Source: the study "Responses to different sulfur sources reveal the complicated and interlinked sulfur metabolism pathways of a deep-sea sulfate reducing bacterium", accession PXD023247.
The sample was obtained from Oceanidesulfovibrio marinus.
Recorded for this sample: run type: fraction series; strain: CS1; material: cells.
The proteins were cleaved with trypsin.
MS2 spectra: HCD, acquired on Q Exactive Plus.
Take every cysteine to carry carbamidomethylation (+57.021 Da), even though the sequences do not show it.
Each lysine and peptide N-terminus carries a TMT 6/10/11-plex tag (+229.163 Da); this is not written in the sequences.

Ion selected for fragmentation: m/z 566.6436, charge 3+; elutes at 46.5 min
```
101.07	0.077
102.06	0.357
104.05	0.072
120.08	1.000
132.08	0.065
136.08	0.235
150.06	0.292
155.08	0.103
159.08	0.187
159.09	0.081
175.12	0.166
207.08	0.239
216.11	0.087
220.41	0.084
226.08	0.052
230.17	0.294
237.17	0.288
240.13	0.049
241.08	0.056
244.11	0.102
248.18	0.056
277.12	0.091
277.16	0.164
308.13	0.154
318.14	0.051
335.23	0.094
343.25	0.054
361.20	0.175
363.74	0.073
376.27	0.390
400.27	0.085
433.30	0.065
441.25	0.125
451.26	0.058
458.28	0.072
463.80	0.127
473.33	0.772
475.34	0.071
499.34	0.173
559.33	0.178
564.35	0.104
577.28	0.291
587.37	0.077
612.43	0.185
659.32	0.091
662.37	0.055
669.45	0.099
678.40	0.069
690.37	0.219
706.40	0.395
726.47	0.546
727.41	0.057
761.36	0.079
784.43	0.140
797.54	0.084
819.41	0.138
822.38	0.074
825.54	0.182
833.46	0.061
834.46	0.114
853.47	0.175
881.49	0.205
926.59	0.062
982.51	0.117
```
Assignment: LN(deam)TFFEENPK (almost certain, 99%)
PTMs: deamidation on N2
Precursor error: +0.7 ppm
Share of listed intensity explained: 40%
Bonds covered: 9 of 9
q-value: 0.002
Order taken from the database: none
Annotated peaks: 376.27: y1; 473.33: y2; 237.17: y2++; 587.37: y3; 343.25: b1; 458.28: b2; 559.33: b3; 706.40: b4; 853.47: b5; 982.51: b6; 678.40: a4; 102.06: imm E; 120.08: imm F; 230.17: intact tag